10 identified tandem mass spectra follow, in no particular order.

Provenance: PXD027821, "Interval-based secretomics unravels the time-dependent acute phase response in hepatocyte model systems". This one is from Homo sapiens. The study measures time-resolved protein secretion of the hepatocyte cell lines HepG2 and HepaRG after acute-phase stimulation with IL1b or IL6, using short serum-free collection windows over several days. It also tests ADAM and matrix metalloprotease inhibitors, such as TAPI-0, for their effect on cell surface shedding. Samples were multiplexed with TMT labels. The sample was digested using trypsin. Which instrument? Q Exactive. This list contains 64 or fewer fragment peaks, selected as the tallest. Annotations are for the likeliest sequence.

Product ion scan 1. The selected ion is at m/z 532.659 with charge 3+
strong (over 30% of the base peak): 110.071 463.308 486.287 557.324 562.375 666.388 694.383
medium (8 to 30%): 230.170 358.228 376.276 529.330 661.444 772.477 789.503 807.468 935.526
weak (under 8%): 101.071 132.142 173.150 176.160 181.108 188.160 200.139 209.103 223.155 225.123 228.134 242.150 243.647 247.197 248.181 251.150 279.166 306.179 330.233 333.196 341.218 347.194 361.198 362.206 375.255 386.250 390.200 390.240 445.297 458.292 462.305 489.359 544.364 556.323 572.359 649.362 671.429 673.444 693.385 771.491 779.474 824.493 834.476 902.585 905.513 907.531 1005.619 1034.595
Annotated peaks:
376.276  y1 +K[TMT6plex]
463.308  y2 +S
562.375  y3 +V
661.444  y4 +V
789.503  y5 +Q
902.585  y6 +I
358.228  b1 +[TMT6plex]-Q
486.287  b2 +Q
557.324  b3 +A
694.383  b4 +H
807.468  b5 +I
935.526  b6 +Q
1034.595  b7 +V
445.297  y2-H2O
223.155  y2-H2O++
544.364  y3-H2O
771.491  y5-H2O
772.477  y5-NH3
386.250  y5-H2O++
330.233  a1
458.292  a2
529.330  a3
666.388  a4
779.474  a5
907.531  a6
181.108  int(AH-CO)
200.139  int(QV-CO)
209.103  int(AH)
228.134  int(QV)
242.150  int(IQ)
251.150  int(HI)
341.218  int(IQV)
101.071  Imm-Q
110.071  Imm-H
230.170  whole tag
Proposed sequence: [TMT6plex]-QQAHIQVVSK[TMT6plex] - 0.99
Molecular formula: C65[13C]8H124N18[15N]2O19
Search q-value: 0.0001
Neutral mass: 1594.955 Da

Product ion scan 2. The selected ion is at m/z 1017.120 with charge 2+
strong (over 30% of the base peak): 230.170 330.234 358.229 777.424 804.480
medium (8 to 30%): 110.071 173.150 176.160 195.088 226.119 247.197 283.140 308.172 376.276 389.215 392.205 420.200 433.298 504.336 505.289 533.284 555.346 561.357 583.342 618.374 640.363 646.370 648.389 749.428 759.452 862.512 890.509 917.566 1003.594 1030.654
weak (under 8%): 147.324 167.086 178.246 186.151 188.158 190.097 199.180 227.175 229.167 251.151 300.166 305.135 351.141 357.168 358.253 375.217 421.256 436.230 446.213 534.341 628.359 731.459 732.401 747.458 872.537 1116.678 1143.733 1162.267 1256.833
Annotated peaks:
376.276  y1 +K[TMT6plex]
433.298  y2 +G
504.336  y3 +A
561.357  y4 +G
648.389  y5 +S
747.458  y6 +V
804.480  y7 +G
917.566  y8 +I
1030.654  y9 +L
1143.733  y10 +L
358.229  b1 +[TMT6plex]-Q
583.342  b3 +PQ
640.363  b4 +G
777.424  b5 +H
890.509  b6 +L
1003.594  b7 +L
1116.678  b8 +L
330.234  a1
555.346  a3
749.428  a5
862.512  a6
195.088  int(GH)
199.180  int(LL-CO)
226.119  int(PQ)
227.175  int(LL)
251.151  int(HL)
283.140  int(PQG)
308.172  int(GHL)
420.200  int(PQGH)
421.256  int(GHLL)
436.230  int(QGHL)
533.284  int(PQGHL)
646.370  int(PQGHLL)
110.071  Imm-H
230.170  whole tag
Proposed sequence: [TMT6plex]-QPQGHLLLIGVSGAGK[TMT6plex] - 0.99
Molecular formula: C86[13C]8H159N23[15N]2O24
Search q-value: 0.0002
Neutral mass: 2032.225 Da

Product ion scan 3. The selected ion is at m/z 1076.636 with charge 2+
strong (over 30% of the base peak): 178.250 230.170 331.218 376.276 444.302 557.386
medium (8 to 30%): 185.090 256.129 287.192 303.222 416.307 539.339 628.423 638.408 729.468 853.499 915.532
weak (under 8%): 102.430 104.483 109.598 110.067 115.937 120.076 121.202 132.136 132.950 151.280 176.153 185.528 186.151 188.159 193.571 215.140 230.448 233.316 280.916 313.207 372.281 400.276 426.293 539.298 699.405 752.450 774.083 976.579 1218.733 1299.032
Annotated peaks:
376.276  y1 +K[TMT6plex]
539.339  y2 +Y
638.408  y3 +V
752.450  y4 +N
853.499  y5 +T
331.218  b1 +[TMT6plex]-T
444.302  b2 +I
557.386  b3 +L
628.423  b4 +A
729.468  b5 +T
915.532  b7 +GE
426.293  b2-H2O
303.222  a1
416.307  a2
215.140  int(TL)
230.170  whole tag
Proposed sequence: [TMT6plex]-TILATGELGTLTNVYK[TMT6plex] - 0.99
Molecular formula: C92[13C]8H168N20[15N]2O29
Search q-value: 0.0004
Neutral mass: 2151.257 Da

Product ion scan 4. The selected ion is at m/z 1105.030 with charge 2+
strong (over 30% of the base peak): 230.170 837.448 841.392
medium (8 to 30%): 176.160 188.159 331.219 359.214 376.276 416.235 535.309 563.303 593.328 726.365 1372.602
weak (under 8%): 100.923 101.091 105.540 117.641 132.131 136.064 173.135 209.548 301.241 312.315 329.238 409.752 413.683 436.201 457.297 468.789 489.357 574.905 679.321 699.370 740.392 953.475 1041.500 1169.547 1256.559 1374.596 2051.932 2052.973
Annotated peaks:
376.276  y1 +K[TMT6plex]
593.328  y3 +GC[Carbamidomethyl]
740.392  y4 +F
837.448  y5 +P
359.214  b1 +[TMT6plex]-E
416.235  b2 +G
563.303  b3 +F
726.365  b4 +Y
841.392  b5 +D
1041.500  b7 +LS
1372.602  b10 +SED
331.219  a1
535.309  a3
230.170  whole tag
Proposed sequence: [TMT6plex]-EGFYDLSSEDPFGC[Carbamidomethyl]K[TMT6plex] - 0.99
Molecular formula: C93[13C]8H147N19[15N]2O32S
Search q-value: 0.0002
Neutral mass: 2208.045 Da

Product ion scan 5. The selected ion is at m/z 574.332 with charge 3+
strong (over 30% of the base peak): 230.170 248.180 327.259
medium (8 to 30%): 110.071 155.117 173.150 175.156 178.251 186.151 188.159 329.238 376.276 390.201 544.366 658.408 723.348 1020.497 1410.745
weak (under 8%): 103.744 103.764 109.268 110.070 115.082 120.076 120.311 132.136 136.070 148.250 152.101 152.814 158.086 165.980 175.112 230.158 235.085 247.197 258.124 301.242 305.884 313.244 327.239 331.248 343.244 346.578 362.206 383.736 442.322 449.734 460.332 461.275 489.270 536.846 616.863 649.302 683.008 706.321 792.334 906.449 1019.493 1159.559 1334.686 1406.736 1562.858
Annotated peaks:
376.276  y1 +K[TMT6plex]
544.366  y3 +PA
658.408  y4 +N
536.846  y6++ +GK[TMT6plex]
616.863  y7++ +C[Carbamidomethyl]
390.201  b1 +[TMT6plex]-C[Carbamidomethyl]
489.270  b2 +V
649.302  b3 +C[Carbamidomethyl]
706.321  b4 +G
362.206  a1
461.275  a2
230.170  whole tag
Proposed sequence: [TMT6plex]-C[Carbamidomethyl]VC[Carbamidomethyl]GK[TMT6plex]NPAK[TMT6plex] - 0.99
Molecular formula: C65[13C]12H132N17[15N]3O19S2
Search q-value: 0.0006
Neutral mass: 1719.974 Da

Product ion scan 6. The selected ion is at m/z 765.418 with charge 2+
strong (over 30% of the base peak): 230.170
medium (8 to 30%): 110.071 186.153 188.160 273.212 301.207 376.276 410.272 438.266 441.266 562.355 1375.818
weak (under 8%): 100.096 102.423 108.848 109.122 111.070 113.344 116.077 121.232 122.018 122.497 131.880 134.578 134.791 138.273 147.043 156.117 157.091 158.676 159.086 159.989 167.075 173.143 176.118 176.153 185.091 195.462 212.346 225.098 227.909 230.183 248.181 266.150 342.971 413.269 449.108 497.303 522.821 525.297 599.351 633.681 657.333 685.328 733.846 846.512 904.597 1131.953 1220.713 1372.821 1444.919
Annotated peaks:
376.276  y1 +K[TMT6plex]
562.355  y2 +W
301.207  b1 +[TMT6plex]-A
438.266  b2 +H
525.297  b3 +S
685.328  b4 +C[Carbamidomethyl]
273.212  a1
410.272  a2
497.303  a3
657.333  a4
110.071  Imm-H
230.170  whole tag
Proposed sequence: [TMT6plex]-AHSC[Carbamidomethyl]PSVWK[TMT6plex] - 0.98
Molecular formula: C63[13C]8H110N16[15N]2O17S
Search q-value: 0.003
Neutral mass: 1528.821 Da

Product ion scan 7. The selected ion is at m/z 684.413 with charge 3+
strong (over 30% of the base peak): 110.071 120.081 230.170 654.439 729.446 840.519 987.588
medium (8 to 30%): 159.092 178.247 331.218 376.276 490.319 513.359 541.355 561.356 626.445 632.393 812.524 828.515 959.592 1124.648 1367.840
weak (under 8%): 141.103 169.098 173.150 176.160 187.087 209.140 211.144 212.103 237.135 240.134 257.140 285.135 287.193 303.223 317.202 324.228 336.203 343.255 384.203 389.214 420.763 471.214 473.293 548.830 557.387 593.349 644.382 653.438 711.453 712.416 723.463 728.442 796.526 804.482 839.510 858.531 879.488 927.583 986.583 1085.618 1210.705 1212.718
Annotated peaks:
376.276  y1 +K[TMT6plex]
490.319  y2 +N
561.356  y3 +A
632.393  y4 +A
729.446  y5 +P
828.515  y6 +V
927.583  y7 +V
331.218  b1 +[TMT6plex]-T
541.355  b3 +PI
654.439  b4 +I
840.519  b5 +W
987.588  b6 +F
1124.648  b7 +H
473.293  y2-NH3
712.416  y5-NH3
303.223  a1
513.359  a3
626.445  a4
812.524  a5
959.592  a6
141.103  int(PA-CO)
169.098  int(PA)
209.140  int(HV-CO)
211.144  int(PI)
237.135  int(HV)
240.134  int(PAA)
257.140  int(FH-CO)
285.135  int(FH)
324.228  int(PII)
336.203  int(HVV)
384.203  int(FHV)
471.214  int(WFH)
110.071  Imm-H
120.081  Imm-F
159.092  Imm-W
230.170  whole tag
Proposed sequence: [TMT6plex]-TPIIWFHVVPAANK[TMT6plex] - 0.99
Molecular formula: C94[13C]8H157N21[15N]2O21
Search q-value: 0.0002
Neutral mass: 2050.217 Da

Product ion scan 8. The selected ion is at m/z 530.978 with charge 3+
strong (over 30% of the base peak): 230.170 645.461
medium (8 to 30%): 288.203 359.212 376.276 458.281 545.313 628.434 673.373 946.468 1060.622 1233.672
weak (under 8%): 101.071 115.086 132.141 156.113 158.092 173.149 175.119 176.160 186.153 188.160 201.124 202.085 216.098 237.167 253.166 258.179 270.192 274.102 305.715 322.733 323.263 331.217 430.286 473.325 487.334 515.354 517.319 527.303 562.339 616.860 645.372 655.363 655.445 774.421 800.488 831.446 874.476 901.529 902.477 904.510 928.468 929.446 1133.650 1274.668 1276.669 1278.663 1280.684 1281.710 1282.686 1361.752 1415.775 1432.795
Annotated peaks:
376.276  y1 +K[TMT6plex]
645.461  y3 +LR
1133.650  y8
616.860  y9++ +V
359.212  b1 +[TMT6plex]-E
458.281  b2 +V
545.313  b3 +S
673.373  b4 +Q
774.421  b5 +T
831.446  b6 +G
946.468  b7 +D
515.354  y2-NH3
258.179  y2-NH3++
628.434  y3-NH3
800.488  y5-NH3
901.529  y6-NH3
527.303  b3-H2O
655.363  b4-H2O
929.446  b7-NH3
331.217  a1
430.286  a2
517.319  a3
216.098  int(SQ)
270.192  int(LR)
274.102  int(TGD)
101.071  Imm-Q
230.170  whole tag
Proposed sequence: [TMT6plex]-EVSQTGDLRK[TMT6plex] - 0.99
Molecular formula: C62[13C]8H121N17[15N]2O22
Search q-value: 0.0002
Neutral mass: 1589.912 Da

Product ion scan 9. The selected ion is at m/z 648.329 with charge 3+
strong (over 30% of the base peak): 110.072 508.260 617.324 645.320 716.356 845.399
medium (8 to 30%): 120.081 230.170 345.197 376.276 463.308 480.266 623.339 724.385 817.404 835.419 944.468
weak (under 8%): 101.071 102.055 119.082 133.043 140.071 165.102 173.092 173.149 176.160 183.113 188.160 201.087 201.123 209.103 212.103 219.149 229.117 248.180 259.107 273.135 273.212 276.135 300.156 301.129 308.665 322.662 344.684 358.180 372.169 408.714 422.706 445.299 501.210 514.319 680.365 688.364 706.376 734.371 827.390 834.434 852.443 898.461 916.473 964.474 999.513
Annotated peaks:
376.276  y1 +K[TMT6plex]
463.308  y2 +S
623.339  y3 +C[Carbamidomethyl]
724.385  y4 +T
852.443  y5 +Q
999.513  y6 +F
345.197  b1 +[TMT6plex]-D
508.260  b2 +Y
645.320  b3 +H
716.356  b4 +A
845.399  b5 +E
944.468  b6 +V
445.299  y2-H2O
706.376  y4-H2O
834.434  y5-H2O
835.419  y5-NH3
827.390  b5-H2O
480.266  a2
617.324  a3
688.364  a4
817.404  a5
916.473  a6
173.092  int(AE-CO)
201.087  int(AE)
201.123  int(EV-CO)
209.103  int(HA)
229.117  int(EV)
273.135  int(YH-CO)
276.135  int(FQ)
300.156  int(AEV)
301.129  int(YH)
372.169  int(YHA)
501.210  int(YHAE)
101.071  Imm-Q
102.055  Imm-E
110.072  Imm-H
120.081  Imm-F
133.043  Imm-C(cam)
230.170  whole tag
Proposed sequence: [TMT6plex]-DYHAEVFQTC[Carbamidomethyl]SK[TMT6plex] - 0.99
Molecular formula: C80[13C]8H133N19[15N]2O26S
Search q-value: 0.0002
Neutral mass: 1941.965 Da

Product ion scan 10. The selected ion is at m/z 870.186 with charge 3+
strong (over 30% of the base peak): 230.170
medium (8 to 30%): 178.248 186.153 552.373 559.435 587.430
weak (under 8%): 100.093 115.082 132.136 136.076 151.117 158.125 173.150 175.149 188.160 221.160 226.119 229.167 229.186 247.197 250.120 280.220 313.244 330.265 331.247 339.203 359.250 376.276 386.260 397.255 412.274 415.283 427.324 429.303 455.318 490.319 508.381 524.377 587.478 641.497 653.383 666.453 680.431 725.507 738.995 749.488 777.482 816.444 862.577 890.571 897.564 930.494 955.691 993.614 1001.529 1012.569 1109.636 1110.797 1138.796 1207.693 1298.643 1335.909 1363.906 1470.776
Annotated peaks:
376.276  y1 +K[TMT6plex]
490.319  y2 +N
653.383  y3 +Y
816.444  y4 +Y
930.494  y5 +N
1001.529  y6 +A
1470.776  y10
587.430  b1 +[TMT6plex]-K[TMT6plex]
1138.796  b4 +PPK[TMT6plex]
1363.906  b6 +PQ
738.995  b7++ +L
359.250  y1-NH3
559.435  a1
1110.797  a4
1335.909  a6
339.203  int(PQL)
552.373  int(PPK[TMT6plex])
680.431  int(PK[TMT6plex]PQ)
777.482  int(PPK[TMT6plex]PQ)
890.571  int(PPK[TMT6plex]PQL)
136.076  Imm-Y
230.170  whole tag
Proposed sequence: [TMT6plex]-K[TMT6plex]PPK[TMT6plex]PQLMANYYNK[TMT6plex] - 0.99
Molecular formula: C110[13C]16H202N24[15N]4O28S
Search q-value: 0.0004
Neutral mass: 2607.536 Da